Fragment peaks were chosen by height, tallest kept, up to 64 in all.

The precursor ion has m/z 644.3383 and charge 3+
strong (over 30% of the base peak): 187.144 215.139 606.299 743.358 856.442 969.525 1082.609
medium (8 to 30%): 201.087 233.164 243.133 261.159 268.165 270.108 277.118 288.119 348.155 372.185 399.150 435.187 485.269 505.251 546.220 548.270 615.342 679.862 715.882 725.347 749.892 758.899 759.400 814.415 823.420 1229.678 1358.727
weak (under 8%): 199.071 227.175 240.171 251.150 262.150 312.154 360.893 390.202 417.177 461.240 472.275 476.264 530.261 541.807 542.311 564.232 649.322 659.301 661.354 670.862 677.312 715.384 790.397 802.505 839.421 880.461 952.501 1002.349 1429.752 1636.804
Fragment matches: 262.150 y2; 505.251 y4; 606.299 y5; 743.358 y6; 372.185 y6++; 856.442 y7; 969.525 y8; 485.269 y8++; 1082.609 y9; 541.807 y9++; 1229.678 y10; 615.342 y10++; 1358.727 y11; 679.862 y11++; 1429.752 y12; 715.384 y12++; 758.899 y13++; 823.420 y14++; 725.347 y6-H2O; 839.421 y7-NH3; 952.501 y8-NH3; 476.264 y8-H2O++; 670.862 y11-H2O++; 749.892 y13-H2O++; 814.415 y14-H2O++; 268.165 b3-H2O; 187.144 internal-TI-CO; 201.087 internal-AE; 215.139 internal-TI; 227.175 internal-LL; 233.164 internal-FL-CO; 243.133 internal-IE; 251.150 internal-LH; 261.159 internal-FL; 270.108 internal-ESA-H2O; 277.118 internal-EF; 288.119 internal-ESA; 348.155 internal-AEF; 390.202 internal-EFL; 435.187 internal-SAEF; 461.240 internal-AEFL; 759.400 y13++ isotope
Call: ATIESAEFLLLHTGWSR
Match probability: 99%
Bond coverage: 12 of 16
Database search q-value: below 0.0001
Precursor neutral mass: 1929.993 Da
Order not fixed by the main ion series: A1-I3, G14-W15, S16-R17

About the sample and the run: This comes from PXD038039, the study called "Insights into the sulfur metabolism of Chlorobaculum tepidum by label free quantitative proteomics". Sample source (organism): Chlorobaculum tepidum TLS. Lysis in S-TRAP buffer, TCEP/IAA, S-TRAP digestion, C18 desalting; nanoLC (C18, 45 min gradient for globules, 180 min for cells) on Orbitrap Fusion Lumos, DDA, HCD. Digestion enzyme: trypsin. These are HCD spectra.